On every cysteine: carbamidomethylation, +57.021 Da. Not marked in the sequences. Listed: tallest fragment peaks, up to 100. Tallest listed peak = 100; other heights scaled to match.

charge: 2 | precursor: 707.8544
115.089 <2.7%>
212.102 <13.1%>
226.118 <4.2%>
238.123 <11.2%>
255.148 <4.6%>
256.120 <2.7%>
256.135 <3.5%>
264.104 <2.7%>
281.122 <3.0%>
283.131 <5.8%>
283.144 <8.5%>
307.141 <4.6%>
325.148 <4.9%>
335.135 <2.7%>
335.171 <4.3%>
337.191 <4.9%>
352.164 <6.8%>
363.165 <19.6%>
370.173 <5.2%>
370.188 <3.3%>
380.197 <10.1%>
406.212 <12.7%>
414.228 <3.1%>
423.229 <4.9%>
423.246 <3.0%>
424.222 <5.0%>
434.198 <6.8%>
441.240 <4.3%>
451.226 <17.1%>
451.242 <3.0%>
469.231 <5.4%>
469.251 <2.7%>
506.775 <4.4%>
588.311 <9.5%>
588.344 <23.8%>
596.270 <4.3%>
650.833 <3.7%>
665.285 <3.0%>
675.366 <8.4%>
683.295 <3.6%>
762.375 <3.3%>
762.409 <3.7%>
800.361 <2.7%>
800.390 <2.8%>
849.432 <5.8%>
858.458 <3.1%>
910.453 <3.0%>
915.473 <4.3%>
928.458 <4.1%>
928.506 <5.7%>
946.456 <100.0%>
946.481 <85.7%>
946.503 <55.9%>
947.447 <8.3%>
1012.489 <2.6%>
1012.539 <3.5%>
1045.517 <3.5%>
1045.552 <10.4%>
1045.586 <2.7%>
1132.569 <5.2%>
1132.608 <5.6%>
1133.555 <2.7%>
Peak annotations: 212.102 -> b3, 226.118 -> GPA internal, 283.144 -> b4, 352.164 -> b5-H2O, 370.173 -> b5, 451.226 -> b6-H2O, 469.231 -> b6, 588.344 -> y6, 650.833 -> y14²⁺, 675.366 -> y7, 762.409 -> y8, 849.432 -> y9, 928.458 -> y10-H2O, 946.481 -> y10, 1045.552 -> y11, 1132.569 -> y12
Suggested sequence: GGPASVPSSSPGTSVK
Estimated confidence: confident
Alternatives: none close
Molecular formula: C59H99N17O23; Calculated monoisotopic mass: 1413.7100 Da

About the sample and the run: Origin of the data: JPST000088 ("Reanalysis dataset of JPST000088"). The sample derives from Homo sapiens. Digested with trypsin. Data were collected on TripleTOF 5600.